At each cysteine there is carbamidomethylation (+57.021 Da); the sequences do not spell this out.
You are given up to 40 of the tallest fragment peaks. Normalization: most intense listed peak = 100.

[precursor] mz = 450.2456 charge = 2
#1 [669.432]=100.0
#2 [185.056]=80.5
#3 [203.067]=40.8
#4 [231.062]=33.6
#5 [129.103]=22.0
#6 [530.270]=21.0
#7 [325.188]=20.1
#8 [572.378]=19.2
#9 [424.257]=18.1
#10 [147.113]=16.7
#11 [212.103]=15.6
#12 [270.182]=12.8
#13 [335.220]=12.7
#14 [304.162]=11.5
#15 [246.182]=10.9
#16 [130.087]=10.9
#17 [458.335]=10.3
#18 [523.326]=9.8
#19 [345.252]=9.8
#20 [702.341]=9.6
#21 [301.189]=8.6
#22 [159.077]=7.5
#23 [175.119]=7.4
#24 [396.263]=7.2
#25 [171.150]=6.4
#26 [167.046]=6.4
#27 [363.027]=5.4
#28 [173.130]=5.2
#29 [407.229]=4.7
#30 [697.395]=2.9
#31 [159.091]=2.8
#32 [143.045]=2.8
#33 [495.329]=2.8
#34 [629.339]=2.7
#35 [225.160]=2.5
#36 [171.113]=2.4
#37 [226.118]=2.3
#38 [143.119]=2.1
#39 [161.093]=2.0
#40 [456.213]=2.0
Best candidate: DDPNLVVK
Chance of being right: 99%
Alternatives: nothing close
PTMs: none; Elemental formula: C39H66N10O14; Intensity explained: 61%; Cleavages seen: 6 of 7; Order not fixed by the main ion series: none
Marked peaks: y1-H2O (129.103), y1-NH3 (130.087), y1 (147.113), a2 (203.067), PN internal (212.103), b2 (231.062), y2 (246.182), PNL internal (325.188), y6 2+ (335.220), y3 (345.252), PNLV internal (424.257), y4 (458.335), PNLVV internal (523.326), y5 (572.378), y6 (669.432)

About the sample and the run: Sampled organism(s): Homo sapiens. Fragmentation = HCD.